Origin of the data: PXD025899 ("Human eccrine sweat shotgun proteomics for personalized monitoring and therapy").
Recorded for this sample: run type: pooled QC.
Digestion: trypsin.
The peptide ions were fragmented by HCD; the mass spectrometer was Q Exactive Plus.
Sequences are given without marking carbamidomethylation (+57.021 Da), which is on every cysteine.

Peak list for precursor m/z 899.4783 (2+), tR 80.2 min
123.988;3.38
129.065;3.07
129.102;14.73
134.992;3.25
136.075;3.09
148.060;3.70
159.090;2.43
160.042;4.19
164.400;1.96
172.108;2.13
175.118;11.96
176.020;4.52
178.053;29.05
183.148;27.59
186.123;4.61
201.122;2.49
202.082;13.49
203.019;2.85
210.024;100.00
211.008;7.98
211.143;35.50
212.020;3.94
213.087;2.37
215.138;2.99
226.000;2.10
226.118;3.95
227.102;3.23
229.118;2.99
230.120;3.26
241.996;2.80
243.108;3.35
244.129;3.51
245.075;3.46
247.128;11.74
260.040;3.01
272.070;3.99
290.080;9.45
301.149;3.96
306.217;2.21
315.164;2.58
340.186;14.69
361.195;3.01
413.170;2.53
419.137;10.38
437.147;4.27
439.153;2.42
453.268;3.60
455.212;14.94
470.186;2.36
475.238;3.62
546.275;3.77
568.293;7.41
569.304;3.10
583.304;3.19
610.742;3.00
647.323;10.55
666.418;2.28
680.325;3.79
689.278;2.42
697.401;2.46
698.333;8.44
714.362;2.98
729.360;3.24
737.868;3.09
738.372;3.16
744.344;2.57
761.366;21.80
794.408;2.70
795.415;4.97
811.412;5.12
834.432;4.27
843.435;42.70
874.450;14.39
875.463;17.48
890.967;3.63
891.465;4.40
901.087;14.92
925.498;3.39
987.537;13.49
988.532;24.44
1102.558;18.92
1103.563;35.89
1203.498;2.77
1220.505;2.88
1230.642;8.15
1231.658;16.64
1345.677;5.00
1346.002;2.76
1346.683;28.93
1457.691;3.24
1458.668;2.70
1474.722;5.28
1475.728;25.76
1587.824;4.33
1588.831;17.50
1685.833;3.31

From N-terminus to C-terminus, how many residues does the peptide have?
Length: 15 residues.

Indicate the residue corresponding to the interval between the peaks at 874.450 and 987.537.
The gap comes to 113.087. The residue that fits is leucine or isoleucine (L/I), residue mass 113.084.

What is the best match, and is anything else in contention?
IPIEDKDLINTANWR
Certainty: almost certain

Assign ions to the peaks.
159.090 (Imm-W), 175.118 (y1+), 183.148 (a2+), 211.143 (b2+), 306.217 (b3-H2O+), 340.186 (int. PIE), 361.195 (y2+), 453.268 (b4+), 455.212 (int. PIED), 475.238 (y3+), 546.275 (y4+), 568.293 (b5+), 583.304 (int. PIEDK), 647.323 (y5+), 698.333 (int. PIEDKD), 729.360 (y12-NH3++), 737.868 (y12++), 738.372 (y12++ isotope), 744.344 (y6-NH3+), 761.366 (y6+), 794.408 (y13++), 811.412 (b7+), 874.450 (y7+), 890.967 (precursor-NH3++), 891.465 (precursor-NH3++ isotope), 987.537 (y8+), 1102.558 (y9+), 1230.642 (y10+), 1345.677 (y11+), 1457.691 (y12-NH3+), 1474.722 (y12+), 1587.824 (y13+)